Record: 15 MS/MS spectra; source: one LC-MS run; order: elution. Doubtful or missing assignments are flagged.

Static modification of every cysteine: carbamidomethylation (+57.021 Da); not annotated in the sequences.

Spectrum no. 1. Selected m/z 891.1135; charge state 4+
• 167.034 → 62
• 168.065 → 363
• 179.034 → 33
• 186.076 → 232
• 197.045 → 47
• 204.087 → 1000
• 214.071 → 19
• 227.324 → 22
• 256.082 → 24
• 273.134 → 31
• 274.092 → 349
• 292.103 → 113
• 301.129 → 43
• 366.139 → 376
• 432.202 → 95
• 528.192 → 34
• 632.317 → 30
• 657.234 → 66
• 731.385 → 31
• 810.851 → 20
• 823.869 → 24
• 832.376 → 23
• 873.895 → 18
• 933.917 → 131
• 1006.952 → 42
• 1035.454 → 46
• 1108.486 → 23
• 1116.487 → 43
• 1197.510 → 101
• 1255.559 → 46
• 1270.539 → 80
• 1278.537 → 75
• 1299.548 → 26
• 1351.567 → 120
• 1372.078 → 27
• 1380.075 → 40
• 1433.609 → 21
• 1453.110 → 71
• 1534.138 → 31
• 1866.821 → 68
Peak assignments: 432.202 y3, 632.317 y5, 731.385 y6, 301.129 b2, 273.134 a2, 168.065 HexNAc-2H2O, 186.076 HexNAc-H2O, 204.087 HexNAc, 274.092 NeuAc-H2O, 292.103 NeuAc, 366.139 HexHexNAc, 528.192 Hex2HexNAc, 657.234 HexHexNAcNeuAc, 832.376 Y0++, 933.917 Y1++, 1006.952 Y1+Fuc++, 1035.454 Y2++, 1108.486 Y2+Fuc++, 1116.487 Y3++, 1197.510 Y4++, 1278.537 Y5++, 1866.821 Y1
Assignment: HYTN[Glycan:HexNAc4Hex4Fuc1NeuAc1]SSQDVTVPCR (prob. 0.90)

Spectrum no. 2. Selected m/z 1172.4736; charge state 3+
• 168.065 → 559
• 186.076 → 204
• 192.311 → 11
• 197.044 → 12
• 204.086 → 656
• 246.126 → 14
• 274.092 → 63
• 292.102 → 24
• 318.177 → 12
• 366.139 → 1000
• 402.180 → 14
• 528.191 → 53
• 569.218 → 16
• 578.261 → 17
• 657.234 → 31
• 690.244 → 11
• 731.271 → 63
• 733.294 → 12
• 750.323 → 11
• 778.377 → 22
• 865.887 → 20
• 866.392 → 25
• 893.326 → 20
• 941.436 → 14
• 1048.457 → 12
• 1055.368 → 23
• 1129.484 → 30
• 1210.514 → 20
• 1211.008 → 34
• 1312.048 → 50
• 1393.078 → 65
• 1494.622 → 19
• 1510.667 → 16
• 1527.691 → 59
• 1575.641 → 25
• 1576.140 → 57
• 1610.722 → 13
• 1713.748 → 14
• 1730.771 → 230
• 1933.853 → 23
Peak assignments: 318.177 y3, 578.261 y5, 778.377 y7, 941.436 y8, 402.180 b3, 750.323 b6, 1210.514 b10, 733.294 b6-NH3, 246.126 a2, 168.065 HexNAc-2H2O, 186.076 HexNAc-H2O, 204.086 HexNAc, 366.139 HexHexNAc, 528.191 Hex2HexNAc, 865.887 Y1++, 1048.457 Y3++, 1129.484 Y4++, 1527.691 Y0, 1730.771 Y1, 1933.853 Y2, 866.392 Y1++ isotope
Assignment: CIQANYSLMENGK carrying about 1988 Da of N-glycan of unsettled composition (prob. 0.90)

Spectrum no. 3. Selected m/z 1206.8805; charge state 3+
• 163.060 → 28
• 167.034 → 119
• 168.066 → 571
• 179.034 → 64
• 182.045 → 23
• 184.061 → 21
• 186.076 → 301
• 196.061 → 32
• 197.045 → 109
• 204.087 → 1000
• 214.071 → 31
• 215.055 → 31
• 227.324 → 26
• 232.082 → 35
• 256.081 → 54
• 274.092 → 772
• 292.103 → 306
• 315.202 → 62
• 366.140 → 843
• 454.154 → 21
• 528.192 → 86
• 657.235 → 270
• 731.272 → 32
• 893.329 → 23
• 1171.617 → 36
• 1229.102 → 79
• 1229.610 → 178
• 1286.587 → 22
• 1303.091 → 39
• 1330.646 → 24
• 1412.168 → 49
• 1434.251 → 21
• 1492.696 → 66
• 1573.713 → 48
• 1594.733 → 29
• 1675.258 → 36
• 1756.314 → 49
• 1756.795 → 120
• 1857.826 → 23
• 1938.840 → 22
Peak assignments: nothing assigned
Assignment: unassigned

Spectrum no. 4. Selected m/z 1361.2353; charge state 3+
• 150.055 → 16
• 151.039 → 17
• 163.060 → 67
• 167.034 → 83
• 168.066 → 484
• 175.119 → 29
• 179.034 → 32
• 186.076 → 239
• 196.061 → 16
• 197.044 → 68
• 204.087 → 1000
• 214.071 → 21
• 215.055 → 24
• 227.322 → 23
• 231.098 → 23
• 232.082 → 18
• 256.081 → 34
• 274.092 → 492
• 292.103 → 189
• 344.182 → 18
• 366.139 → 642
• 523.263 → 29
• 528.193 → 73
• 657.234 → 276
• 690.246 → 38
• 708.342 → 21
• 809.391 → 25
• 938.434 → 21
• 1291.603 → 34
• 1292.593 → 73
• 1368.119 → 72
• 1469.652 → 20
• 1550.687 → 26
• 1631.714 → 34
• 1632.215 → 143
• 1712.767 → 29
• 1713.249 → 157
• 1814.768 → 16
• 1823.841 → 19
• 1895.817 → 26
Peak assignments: 175.119 y1, 523.263 y4, 708.342 y6, 809.391 y7, 938.434 y8, 231.098 b2, 344.182 b3, 168.066 HexNAc-2H2O, 186.076 HexNAc-H2O, 204.087 HexNAc, 274.092 NeuAc-H2O, 292.103 NeuAc, 366.139 HexHexNAc, 528.193 Hex2HexNAc, 657.234 HexHexNAcNeuAc, 1368.119 Y1++, 1469.652 Y2++, 1550.687 Y3++, 1631.714 Y4++, 1632.215 Y4++ isotope
Assignment: TELFSSSCPGGIMLN[Glycan:HexNAc3Hex4NeuAc1]ETGQGYQR via the M+1 peak (prob. 0.90)

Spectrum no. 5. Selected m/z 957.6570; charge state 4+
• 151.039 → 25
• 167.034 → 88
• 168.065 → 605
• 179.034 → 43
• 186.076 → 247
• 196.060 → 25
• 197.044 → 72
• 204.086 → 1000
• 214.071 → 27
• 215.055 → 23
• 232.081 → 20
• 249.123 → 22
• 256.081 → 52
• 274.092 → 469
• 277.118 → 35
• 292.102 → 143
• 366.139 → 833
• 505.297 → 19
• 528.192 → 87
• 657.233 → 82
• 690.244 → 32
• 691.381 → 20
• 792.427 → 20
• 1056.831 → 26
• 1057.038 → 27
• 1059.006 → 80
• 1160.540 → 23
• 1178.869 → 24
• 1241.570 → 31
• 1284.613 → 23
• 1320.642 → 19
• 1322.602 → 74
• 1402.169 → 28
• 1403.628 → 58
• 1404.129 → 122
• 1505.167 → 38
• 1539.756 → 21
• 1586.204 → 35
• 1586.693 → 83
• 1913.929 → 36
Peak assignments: 505.297 y5, 691.381 y6, 792.427 y7, 277.118 b2, 249.123 a2, 168.065 HexNAc-2H2O, 186.076 HexNAc-H2O, 204.086 HexNAc, 274.092 NeuAc-H2O, 292.102 NeuAc, 366.139 HexHexNAc, 528.192 Hex2HexNAc, 657.233 HexHexNAcNeuAc, 1059.006 Y1++, 1160.540 Y2++, 1241.570 Y3++, 1322.602 Y4++, 1403.628 Y5++, 1913.929 Y0, 1404.129 Y5++ isotope
Assignment: FEVDSPVYN[Glycan:HexNAc4Hex5NeuAc1]ATWSASLK (prob. 0.90)

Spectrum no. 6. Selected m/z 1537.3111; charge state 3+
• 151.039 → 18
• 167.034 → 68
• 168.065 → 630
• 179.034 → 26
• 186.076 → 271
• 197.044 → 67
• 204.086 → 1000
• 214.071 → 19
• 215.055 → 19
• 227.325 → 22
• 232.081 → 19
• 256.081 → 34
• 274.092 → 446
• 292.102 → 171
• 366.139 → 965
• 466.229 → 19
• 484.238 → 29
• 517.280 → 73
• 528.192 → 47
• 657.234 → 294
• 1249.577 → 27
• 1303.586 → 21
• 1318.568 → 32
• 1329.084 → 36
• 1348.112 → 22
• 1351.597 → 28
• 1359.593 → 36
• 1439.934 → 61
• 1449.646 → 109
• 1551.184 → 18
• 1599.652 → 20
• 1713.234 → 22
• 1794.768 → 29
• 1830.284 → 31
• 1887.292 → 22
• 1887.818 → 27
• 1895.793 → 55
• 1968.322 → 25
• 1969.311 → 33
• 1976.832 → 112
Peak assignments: nothing assigned
Assignment: unidentified

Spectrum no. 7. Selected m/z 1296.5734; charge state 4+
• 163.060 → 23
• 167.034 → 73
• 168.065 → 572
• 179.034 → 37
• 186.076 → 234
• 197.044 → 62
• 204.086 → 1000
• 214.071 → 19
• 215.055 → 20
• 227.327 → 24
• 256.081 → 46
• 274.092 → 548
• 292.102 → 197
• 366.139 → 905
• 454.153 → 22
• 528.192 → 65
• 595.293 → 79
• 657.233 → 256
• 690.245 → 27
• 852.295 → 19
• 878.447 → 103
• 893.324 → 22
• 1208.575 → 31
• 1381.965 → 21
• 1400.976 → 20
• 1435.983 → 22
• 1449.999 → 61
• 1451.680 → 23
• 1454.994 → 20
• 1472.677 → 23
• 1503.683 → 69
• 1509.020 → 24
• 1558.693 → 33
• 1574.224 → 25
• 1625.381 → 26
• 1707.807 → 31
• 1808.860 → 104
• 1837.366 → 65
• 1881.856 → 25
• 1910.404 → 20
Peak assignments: nothing assigned
Assignment: no peptide assigned

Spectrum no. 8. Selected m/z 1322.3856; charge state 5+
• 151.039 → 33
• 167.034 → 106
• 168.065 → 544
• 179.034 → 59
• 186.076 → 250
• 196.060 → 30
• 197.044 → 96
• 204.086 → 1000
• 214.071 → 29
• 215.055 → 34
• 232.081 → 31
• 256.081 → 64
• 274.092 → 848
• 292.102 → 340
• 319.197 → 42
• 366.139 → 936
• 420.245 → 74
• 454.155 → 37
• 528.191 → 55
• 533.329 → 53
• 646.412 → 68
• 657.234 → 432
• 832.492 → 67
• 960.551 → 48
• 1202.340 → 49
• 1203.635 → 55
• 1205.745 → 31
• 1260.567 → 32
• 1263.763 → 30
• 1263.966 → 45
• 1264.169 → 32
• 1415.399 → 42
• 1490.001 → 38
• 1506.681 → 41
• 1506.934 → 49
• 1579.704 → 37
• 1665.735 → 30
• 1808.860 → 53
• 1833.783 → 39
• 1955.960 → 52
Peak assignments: nothing assigned
Assignment: no peptide assigned

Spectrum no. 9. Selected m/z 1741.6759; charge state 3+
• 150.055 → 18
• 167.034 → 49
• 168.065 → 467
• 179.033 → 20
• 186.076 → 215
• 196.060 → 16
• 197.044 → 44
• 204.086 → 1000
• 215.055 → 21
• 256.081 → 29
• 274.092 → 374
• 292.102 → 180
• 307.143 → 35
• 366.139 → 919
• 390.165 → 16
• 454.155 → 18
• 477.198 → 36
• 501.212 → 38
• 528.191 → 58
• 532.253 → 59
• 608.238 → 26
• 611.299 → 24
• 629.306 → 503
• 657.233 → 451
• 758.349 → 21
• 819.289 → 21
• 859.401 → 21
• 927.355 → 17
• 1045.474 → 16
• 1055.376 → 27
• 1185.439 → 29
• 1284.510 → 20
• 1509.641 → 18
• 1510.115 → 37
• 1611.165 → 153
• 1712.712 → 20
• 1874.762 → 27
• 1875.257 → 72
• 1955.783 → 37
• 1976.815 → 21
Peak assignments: 307.143 y2, 532.253 y4, 629.306 y5, 758.349 y6, 859.401 y7, 1045.474 y8, 477.198 b4, 608.238 b5, 927.355 b8, 1185.439 b10, 1284.510 b11, 168.065 HexNAc-2H2O, 186.076 HexNAc-H2O, 204.086 HexNAc, 274.092 NeuAc-H2O, 292.102 NeuAc, 366.139 HexHexNAc, 528.191 Hex2HexNAc, 657.233 HexHexNAcNeuAc, 1611.165 Y1++, 1712.712 Y2++, 1874.762 Y4++, 390.165 int PYE, 1875.257 Y4++ isotope
Assignment: SPYEMFGDEEVMCLNGN[Glycan:HexNAc4Hex5NeuAc2]WTEPPQCK (prob. 0.90)

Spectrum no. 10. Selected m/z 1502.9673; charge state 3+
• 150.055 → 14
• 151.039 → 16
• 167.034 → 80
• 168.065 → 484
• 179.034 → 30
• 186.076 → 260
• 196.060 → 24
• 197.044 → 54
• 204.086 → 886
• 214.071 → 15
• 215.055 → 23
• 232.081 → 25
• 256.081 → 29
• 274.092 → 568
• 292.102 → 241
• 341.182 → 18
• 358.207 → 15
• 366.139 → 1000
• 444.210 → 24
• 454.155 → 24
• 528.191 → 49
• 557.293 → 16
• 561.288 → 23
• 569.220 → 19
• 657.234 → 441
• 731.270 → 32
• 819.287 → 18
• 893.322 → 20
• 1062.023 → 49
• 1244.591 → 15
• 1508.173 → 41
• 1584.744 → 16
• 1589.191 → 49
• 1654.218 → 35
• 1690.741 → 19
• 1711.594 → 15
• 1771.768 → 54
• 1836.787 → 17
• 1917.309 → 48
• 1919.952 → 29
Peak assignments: 358.207 y3, 444.210 b4, 557.293 b5, 341.182 y3-NH3, 168.065 HexNAc-2H2O, 186.076 HexNAc-H2O, 204.086 HexNAc, 274.092 NeuAc-H2O, 292.102 NeuAc, 366.139 HexHexNAc, 528.191 Hex2HexNAc, 657.234 HexHexNAcNeuAc, 1062.023 Y1++, 1244.591 Y3++, 1919.952 Y0
Assignment: SVQEIQATFFYFTPNK carrying about 2587 Da of N-glycan of unsettled composition (prob. 0.90)

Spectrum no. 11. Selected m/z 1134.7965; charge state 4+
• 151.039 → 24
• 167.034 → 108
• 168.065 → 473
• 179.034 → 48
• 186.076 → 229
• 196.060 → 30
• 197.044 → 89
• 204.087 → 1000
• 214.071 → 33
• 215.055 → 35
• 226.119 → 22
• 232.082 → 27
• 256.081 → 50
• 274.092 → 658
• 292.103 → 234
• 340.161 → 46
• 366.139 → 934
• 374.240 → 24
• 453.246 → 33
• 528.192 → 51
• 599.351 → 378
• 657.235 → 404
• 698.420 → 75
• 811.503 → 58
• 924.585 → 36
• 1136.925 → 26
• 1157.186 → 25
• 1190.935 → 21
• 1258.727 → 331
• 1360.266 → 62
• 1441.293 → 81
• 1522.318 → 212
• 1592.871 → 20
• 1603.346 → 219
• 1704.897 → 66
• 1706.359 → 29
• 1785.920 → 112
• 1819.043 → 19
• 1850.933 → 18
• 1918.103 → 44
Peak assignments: 374.240 y3, 599.351 y5, 698.420 y6, 811.503 y7, 924.585 y8, 168.065 HexNAc-2H2O, 186.076 HexNAc-H2O, 204.087 HexNAc, 366.139 HexHexNAc, 528.192 Hex2HexNAc, 1157.186 Y0++, 1258.727 Y1++, 1360.266 Y2++, 1441.293 Y3++, 1522.318 Y4++, 1603.346 Y5++, 226.119 int PQ, 340.161 int PQN, 453.246 int PQNL
Assignment: VGQLQLSHNLSLVILVPQNLK, glycosylated (about 2223 Da of glycan, composition uncertain) (prob. 0.90)

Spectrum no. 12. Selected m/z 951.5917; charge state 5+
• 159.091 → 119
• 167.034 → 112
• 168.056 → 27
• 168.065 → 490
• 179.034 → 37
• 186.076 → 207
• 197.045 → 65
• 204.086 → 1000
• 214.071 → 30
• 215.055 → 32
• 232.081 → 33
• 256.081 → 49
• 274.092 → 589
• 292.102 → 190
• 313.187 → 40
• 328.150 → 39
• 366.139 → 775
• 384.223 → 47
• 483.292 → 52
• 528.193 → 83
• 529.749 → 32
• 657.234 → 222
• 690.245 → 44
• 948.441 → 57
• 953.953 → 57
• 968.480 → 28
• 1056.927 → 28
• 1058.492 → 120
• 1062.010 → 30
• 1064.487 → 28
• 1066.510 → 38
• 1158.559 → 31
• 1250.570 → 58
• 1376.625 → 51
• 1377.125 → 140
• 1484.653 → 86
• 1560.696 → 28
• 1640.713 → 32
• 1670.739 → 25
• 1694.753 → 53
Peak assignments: nothing assigned
Assignment: none found

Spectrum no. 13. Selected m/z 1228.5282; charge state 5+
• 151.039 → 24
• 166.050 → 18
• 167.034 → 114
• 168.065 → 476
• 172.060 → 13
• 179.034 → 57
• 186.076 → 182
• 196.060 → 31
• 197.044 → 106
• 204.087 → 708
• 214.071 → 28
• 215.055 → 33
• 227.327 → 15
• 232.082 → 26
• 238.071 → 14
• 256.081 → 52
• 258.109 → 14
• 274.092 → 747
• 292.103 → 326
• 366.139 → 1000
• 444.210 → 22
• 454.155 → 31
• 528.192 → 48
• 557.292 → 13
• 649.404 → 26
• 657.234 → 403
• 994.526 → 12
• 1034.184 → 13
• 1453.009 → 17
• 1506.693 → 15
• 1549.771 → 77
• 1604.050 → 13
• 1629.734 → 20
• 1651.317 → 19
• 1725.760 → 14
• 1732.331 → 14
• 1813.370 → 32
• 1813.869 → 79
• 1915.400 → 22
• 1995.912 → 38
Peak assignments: nothing assigned
Assignment: unassigned

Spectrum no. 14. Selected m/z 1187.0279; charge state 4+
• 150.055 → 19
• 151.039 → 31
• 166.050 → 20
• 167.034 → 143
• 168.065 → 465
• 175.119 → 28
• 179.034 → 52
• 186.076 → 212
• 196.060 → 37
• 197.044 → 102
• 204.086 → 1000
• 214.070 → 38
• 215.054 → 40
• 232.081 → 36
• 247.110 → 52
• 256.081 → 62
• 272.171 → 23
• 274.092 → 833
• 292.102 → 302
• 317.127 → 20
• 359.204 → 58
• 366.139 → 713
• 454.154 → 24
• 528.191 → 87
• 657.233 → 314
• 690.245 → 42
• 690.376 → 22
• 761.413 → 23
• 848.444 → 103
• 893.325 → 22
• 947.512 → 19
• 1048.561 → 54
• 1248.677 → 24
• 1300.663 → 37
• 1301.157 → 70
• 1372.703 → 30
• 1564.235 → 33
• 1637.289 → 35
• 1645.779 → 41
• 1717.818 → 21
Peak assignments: 175.119 y1, 690.376 y6, 761.413 y7, 848.444 y8, 947.512 y9, 1048.561 y10, 1248.677 y12, 317.127 b3, 168.065 HexNAc-2H2O, 186.076 HexNAc-H2O, 204.086 HexNAc, 366.139 HexHexNAc, 528.191 Hex2HexNAc, 1300.663 Y1++, 1564.235 Y4++, 1301.157 Y1++ isotope
Assignment: GCVLLSYLNETVTVSASLESVR with an N-glycan of about 2346 Da, composition not settled, taking the precursor as the M+2 isotope peak (prob. 0.90)

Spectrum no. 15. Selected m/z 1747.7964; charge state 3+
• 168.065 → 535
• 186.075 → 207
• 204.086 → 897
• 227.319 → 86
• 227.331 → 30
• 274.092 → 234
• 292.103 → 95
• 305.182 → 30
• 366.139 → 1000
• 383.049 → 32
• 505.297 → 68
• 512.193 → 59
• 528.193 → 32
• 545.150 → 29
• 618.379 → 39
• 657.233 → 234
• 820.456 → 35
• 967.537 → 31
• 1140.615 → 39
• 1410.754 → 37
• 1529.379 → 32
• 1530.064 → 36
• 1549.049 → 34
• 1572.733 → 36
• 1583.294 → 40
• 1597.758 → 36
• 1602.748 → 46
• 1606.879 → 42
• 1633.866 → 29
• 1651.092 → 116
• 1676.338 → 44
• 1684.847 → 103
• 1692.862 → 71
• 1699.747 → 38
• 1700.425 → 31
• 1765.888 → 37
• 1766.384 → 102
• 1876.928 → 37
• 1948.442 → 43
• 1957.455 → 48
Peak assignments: 305.182 y3, 505.297 y5, 618.379 y6, 820.456 y8, 967.537 y9, 1410.754 y14, 1606.879 y16, 168.065 HexNAc-2H2O, 186.075 HexNAc-H2O, 204.086 HexNAc, 274.092 NeuAc-H2O, 292.103 NeuAc, 366.139 HexHexNAc, 512.193 HexHexNAcFuc, 528.193 Hex2HexNAc, 657.233 HexHexNAcNeuAc, 1692.862 Y1++, 1765.888 Y1+Fuc++, 1766.384 Y1+Fuc++ isotope
Assignment: QLAHQSN[Glycan:HexNAc4Hex5Fuc1NeuAc1]STNIFFSPVSIATAFAMLSLGTK (prob. 0.90)

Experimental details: Sample conditions: material: plasma. enzyme=trypsin. The spectra were recorded with HCD fragmentation.